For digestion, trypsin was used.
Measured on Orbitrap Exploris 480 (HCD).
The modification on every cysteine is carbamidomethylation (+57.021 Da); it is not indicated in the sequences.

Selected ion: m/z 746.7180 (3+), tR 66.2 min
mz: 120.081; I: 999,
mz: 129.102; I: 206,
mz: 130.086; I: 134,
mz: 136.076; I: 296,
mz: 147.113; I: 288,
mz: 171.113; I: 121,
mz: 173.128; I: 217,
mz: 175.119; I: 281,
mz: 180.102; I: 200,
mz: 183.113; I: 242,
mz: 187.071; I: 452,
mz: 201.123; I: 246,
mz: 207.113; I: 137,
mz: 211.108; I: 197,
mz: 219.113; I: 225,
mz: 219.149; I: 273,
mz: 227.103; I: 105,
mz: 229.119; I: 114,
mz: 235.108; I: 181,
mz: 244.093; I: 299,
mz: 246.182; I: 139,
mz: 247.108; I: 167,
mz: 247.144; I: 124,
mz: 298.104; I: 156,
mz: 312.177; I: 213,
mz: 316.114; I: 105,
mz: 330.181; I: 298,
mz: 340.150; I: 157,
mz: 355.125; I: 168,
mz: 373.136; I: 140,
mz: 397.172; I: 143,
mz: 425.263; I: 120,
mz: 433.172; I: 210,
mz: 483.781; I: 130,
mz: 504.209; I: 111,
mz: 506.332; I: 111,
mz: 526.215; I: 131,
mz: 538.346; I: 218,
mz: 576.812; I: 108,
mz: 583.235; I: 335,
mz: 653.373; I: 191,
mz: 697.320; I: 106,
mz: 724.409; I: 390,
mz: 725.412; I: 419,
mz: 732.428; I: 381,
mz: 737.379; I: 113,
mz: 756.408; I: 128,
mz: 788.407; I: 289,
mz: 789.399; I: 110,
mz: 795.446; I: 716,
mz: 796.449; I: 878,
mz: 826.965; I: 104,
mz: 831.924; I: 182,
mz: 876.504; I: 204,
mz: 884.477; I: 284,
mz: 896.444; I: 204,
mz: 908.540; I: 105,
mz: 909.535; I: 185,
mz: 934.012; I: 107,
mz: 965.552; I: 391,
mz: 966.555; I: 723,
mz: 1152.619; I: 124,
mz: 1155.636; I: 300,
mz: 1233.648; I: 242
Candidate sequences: {"ISFVESPENM[+15.9949]DKIPELFVK": "99%"}
PTMs: oxidation on M10; Chemical formula: C102H160N22O32S; Monoisotopic mass: 2237.1290 Da; Error: +1.4 ppm; Intensity explained: 27%; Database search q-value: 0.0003
Marked peaks: 120.081 F immonium | 129.102 y1-H2O | 130.086 y1-NH3 | 147.113 y1 | 173.128 a2 | 183.113 b2-H2O | 201.123 b2 | 246.182 y2 | 330.181 b3-H2O | 506.332 y4 | 697.320 b12²⁺ | 732.428 y6 | 756.408 y13-CH4SO²⁺ | 788.407 y13²⁺ | 831.924 y14²⁺ | 896.444 y15²⁺